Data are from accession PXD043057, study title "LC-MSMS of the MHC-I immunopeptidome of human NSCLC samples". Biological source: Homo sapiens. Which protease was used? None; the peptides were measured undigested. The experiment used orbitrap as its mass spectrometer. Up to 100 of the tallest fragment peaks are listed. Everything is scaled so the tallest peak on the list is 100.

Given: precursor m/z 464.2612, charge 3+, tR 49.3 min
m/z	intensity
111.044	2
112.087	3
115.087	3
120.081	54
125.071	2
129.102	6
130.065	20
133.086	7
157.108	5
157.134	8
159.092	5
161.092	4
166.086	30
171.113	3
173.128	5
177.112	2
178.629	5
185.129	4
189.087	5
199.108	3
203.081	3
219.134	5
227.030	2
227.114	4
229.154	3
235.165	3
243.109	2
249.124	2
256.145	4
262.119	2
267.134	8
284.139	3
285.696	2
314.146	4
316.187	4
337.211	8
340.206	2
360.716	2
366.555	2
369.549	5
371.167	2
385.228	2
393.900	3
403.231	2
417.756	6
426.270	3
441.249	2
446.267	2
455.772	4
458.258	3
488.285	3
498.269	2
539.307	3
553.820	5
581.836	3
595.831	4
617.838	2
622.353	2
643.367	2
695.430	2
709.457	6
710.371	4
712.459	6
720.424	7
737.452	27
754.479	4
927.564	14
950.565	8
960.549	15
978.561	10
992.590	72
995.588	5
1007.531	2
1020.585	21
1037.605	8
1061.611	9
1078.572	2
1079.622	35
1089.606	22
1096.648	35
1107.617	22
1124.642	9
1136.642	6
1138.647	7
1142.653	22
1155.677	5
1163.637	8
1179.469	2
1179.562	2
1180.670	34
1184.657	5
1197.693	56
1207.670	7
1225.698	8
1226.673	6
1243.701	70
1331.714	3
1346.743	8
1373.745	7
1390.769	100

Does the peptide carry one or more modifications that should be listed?
Nope.

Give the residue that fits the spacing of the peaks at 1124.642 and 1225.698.
The spacing of 101.056 matches threonine (T), whose residue mass is 101.048.

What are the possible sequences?
RRATIRPWSTF (prob. 0.99)

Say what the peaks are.
- 112.09: R-NH3 immonium
- 120.08: F immonium
- 157.11: b2^2+
- 159.09: W immonium
- 166.09: y1
- 249.12: y2-H2O
- 267.13: y2
- 417.76: b7-NH3^2+
- 426.27: b7^2+
- 458.26: precursor-H2O^3+
- 553.82: b9-H2O^2+
- 617.84: y10^2+
- 737.45: b6-NH3
- 754.48: b6
- 1007.53: y8
- 1020.59: b8-NH3
- 1037.61: b8
- 1078.57: y9
- 1096.65: a9
- 1107.62: b9-NH3
- 1124.64: b9
- 1197.69: a10
- 1207.67: b10-H2O
- 1225.70: b10
- 1390.77: precursor

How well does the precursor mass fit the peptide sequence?
Error in ppm: -0.8 (calculated m/z 464.2616).

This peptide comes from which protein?
Prenylated Rab acceptor protein 1 (RABAC1, Q9UI14), residues 38 to 48.

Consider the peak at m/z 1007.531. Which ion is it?
m/z 1007.531 = y8; the last 8 residues (TIRPWSTF), charge 1+.

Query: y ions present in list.
y1, y2, y8, y9 and y10.